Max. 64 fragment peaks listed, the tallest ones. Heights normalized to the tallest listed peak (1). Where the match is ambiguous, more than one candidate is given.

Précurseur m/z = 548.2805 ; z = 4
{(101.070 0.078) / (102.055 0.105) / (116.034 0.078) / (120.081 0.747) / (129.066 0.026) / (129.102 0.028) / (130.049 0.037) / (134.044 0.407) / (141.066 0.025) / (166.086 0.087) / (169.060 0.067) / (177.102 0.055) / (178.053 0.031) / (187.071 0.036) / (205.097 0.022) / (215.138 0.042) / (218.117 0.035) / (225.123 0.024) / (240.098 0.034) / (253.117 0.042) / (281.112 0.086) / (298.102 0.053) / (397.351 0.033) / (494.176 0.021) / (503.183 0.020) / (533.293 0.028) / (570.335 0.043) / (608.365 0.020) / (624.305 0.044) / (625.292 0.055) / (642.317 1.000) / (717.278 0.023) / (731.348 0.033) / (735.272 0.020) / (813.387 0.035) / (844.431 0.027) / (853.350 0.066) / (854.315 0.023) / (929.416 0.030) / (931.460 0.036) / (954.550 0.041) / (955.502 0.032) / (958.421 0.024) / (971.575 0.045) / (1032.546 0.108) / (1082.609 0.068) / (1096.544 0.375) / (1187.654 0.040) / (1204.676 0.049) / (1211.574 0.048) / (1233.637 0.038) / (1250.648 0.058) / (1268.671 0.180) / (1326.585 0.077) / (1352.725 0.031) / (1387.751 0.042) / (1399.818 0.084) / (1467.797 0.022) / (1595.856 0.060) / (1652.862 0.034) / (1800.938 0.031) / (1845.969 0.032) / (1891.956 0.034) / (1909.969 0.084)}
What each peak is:
m/z 134.044: y1 +D
m/z 281.112: y2 +F
m/z 642.317: b5
m/z 1467.797: b12
m/z 1595.856: b13 +Q
m/z 1909.969: b16 +QEG
m/z 955.502: b16 2+
m/z 116.034: y1-H2O
m/z 225.123: b2-NH3
m/z 624.305: b5-H2O
m/z 625.292: b5-NH3
m/z 1845.969: b16-CH4SO
m/z 1891.956: b16-H2O
m/z 101.070: a1
m/z 169.060: internal EG-H2O
m/z 177.102: internal GF-CO
m/z 187.071: internal EG
m/z 205.097: internal GF
m/z 102.055: immonium E
m/z 120.081: immonium F
Matches:
* QLERDPRIKM(+15.99)ALQQEGFD (confidence 90%)
PTMs: oxidation on M10; Mass error: +1.4 ppm; Matched intensity: 57%; Backbone bonds with an ion: 5 of 17; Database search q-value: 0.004; Organism: Mus musculus; Residues whose order the peaks leave open: Q1-D5, P6-L12, Q14-G16

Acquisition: Organisms in this study: Homo sapiens and Mus musculus. Digestion: none; peptides measured without protease treatment. The spectra were recorded on Q Exactive.